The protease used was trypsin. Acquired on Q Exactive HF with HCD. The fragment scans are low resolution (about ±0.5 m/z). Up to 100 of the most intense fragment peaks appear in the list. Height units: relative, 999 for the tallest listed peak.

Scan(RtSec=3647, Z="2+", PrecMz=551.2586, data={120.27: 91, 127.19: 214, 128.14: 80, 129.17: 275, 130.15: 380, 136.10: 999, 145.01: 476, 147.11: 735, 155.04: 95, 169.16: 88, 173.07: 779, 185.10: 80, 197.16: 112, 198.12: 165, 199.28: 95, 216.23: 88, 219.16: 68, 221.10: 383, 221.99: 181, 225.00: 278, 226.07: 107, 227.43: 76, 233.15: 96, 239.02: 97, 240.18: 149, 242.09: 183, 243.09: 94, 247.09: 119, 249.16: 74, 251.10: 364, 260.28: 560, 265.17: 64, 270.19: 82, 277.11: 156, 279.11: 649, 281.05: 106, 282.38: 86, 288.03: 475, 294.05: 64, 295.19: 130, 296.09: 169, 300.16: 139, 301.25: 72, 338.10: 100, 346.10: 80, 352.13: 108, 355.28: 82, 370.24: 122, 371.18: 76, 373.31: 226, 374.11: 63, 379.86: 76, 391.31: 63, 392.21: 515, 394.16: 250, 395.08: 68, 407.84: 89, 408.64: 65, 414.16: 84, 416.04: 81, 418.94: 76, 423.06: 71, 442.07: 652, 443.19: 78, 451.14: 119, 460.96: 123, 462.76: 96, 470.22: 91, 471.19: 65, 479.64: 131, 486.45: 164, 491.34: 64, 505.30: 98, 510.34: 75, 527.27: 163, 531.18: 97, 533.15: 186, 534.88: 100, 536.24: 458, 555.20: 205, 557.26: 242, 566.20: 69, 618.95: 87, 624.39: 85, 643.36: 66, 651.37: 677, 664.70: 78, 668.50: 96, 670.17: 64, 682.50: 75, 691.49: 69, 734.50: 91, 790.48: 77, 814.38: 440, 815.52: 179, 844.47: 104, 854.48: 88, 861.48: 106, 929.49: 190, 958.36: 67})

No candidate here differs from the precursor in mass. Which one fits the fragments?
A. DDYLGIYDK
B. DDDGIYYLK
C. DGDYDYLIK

C, sequence DGDYDYLIK.

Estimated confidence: 99%
Peak assignments: 147.11 (y1) | 260.28 (y2) | 373.31 (y3) | 536.24 (y4) | 651.37 (y5) | 814.38 (y6) | 407.84 (y6++) | 929.49 (y7) | 173.07 (b2) | 288.03 (b3) | 451.14 (b4) | 566.20 (b5) | 355.28 (y3-H2O) | 155.04 (b2-H2O) | 145.01 (a2) | 136.10 (immonium Y) | 815.52 (y6 isotope)